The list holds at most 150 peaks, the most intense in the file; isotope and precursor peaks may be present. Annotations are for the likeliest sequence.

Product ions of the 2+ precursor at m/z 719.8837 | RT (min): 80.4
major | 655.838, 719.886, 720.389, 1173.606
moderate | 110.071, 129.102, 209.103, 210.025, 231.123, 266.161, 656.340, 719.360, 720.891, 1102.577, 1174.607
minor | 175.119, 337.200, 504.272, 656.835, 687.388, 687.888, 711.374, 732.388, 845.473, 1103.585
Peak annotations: y1 = 175.119, y4 = 504.272, y6 = 732.388, y7 = 845.473, y9 = 1102.577, y10 = 1173.606, y11 2+ = 655.838, b2 = 266.161, b3 = 337.200, precursor-NH3 2+ = 711.374, precursor 2+ = 719.886, internal HA = 209.103, immonium H = 110.071, y11 2+ 13C = 656.340, y11 2+ 13C2 = 656.835, precursor 2+ 13C = 720.389, precursor 2+ 13C2 = 720.891, y9 13C = 1103.585, y10 13C = 1174.607
Best candidate: KHAQELVESLER - 99%
Modified residues: none; Elemental formula: C61H103N19O21; Precursor mass error: -3.3 ppm; Explained intensity: 81%; Protein match: Protein phosphatase CheZ (cheZ, Q88EW3); Protein positions: 17-28; Taxon: Pseudomonas putida; Order taken from the database: Q4-E5, V7-E8, S9-E11

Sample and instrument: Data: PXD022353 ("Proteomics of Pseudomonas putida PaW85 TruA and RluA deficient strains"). Material from Pseudomonas putida KT2440 was analysed. Conditions of this sample: strain: PaW85 (KT2440 isogenic); material: whole cells; genotype: truA deletion; medium: M9 glucose + casamino acids; time: mid-log phase. For digestion, trypsin was used. Acquisition instrument: LTQ Orbitrap XL.